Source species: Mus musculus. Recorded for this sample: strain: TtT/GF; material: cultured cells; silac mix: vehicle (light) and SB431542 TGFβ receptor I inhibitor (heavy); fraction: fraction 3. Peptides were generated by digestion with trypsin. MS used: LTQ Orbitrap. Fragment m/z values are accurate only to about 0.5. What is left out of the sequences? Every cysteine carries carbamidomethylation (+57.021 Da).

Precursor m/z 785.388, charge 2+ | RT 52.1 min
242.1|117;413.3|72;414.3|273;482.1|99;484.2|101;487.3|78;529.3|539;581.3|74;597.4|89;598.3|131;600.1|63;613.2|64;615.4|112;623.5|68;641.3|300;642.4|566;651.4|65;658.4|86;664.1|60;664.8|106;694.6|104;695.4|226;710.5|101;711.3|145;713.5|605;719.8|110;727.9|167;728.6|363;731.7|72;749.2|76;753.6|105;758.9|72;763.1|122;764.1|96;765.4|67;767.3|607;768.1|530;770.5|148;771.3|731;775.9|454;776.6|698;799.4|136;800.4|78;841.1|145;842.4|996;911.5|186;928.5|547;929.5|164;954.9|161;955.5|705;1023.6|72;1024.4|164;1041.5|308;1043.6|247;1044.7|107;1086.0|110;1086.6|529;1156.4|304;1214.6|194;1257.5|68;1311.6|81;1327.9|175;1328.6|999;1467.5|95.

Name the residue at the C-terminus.
Lysine [K].

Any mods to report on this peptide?
Yes. On the peptide: a heavy SILAC label on K13.

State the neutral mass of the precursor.
The neutral mass is 1568.761 Da, from (m/z − 1.00728) × 2.

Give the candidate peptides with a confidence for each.
LQNQMLAELDTCK[Label:13C(6)] (near certain, 99%)

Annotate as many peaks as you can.
- 414.3: y3
- 529.3: y4
- 642.4: y5
- 771.3: y6
- 842.4: y7
- 955.5: y8
- 1086.6: y9
- 1214.6: y10
- 1328.6: y11
- 664.8: y11^2
- 242.1: b2
- 484.2: b4
- 615.4: b5
- 728.6: b6
- 799.4: b7
- 928.5: b8
- 1041.5: b9
- 1156.4: b10
- 1257.5: b11
- 1311.6: y11-17
- 597.4: b5-18
- 598.3: b5-17
- 710.5: b6-18
- 711.3: b6-17
- 911.5: b8-17
- 1023.6: b9-18
- 1024.4: b9-17
- 776.6: prec-18^2
- 800.4: b7 iso1
- 929.5: b8 iso1

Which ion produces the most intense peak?
m/z 1328.6 is assigned as y11, that is, the last 11 residues (NQMLAELDTCK), charge 1+.

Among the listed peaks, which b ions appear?
b2, b4, b5, b6, b7, b8, b9, b10 and b11.